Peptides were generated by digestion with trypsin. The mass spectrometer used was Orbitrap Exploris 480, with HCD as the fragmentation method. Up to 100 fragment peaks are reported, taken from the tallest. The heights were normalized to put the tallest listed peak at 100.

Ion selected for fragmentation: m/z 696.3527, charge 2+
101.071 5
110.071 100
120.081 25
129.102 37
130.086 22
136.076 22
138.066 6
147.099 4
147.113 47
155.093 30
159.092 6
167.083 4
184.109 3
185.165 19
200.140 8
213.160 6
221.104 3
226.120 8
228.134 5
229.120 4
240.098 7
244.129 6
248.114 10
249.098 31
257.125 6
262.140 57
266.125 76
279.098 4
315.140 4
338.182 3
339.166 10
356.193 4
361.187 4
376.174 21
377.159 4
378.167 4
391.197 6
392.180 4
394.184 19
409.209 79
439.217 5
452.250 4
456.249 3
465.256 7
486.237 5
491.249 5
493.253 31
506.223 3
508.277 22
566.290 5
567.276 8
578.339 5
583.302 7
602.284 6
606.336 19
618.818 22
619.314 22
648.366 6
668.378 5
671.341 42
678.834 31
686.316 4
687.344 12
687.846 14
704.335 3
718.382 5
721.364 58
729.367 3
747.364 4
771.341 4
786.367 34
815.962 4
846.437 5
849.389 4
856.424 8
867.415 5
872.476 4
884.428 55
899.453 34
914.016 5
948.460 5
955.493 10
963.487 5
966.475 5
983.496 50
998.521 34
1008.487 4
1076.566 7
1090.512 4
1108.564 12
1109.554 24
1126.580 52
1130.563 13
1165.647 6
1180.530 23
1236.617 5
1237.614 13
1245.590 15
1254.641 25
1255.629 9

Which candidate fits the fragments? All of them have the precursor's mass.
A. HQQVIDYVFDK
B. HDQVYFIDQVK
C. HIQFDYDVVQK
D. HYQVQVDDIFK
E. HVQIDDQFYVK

Best fit: A
Matched b and y ions stand at 20 for A, 3 for B, 3 for C, 3 for D and 3 for E.

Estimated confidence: 0.99
Assignments: 147.113 y1 +K | 262.140 y2 +D | 409.209 y3 +F | 508.277 y4 +V | 671.341 y5 +Y | 786.367 y6 +D | 899.453 y7 +I | 998.521 y8 +V | 1126.580 y9 +Q | 1254.641 y10 +Q | 266.125 b2 +HQ | 394.184 b3 +Q | 493.253 b4 +V | 606.336 b5 +I | 721.364 b6 +D | 361.187 b6(2+) | 884.428 b7 +Y | 983.496 b8 +V | 1130.563 b9 +F | 1245.590 b10 +D | 129.102 y1-18 | 130.086 y1-17 | 244.129 y2-18 | 391.197 y3-18 | 392.180 y3-17 | 491.249 y4-17 | 1108.564 y9-18 | 1109.554 y9-17 | 1236.617 y10-18 | 1237.614 y10-17 | 618.818 y10-18(2+) | 619.314 y10-17(2+) | 248.114 b2-18 | 249.098 b2-17 | 376.174 b3-18 | 377.159 b3-17 | 704.335 b6-17 | 966.475 b8-17 | 465.256 a4 | 578.339 a5 | 687.344 parent-18(2+) | 185.165 internal VI-28 | 200.140 internal QV-28 | 213.160 internal VI | 228.134 internal QV | 229.120 internal ID | 257.125 internal QQ | 279.098 internal DY | 356.193 internal QQV | 378.167 internal DYV | 456.249 internal QVID | 101.071 immonium Q | 110.071 immonium H | 120.081 immonium F | 136.076 immonium Y | 687.846 parent-18(2+) 13C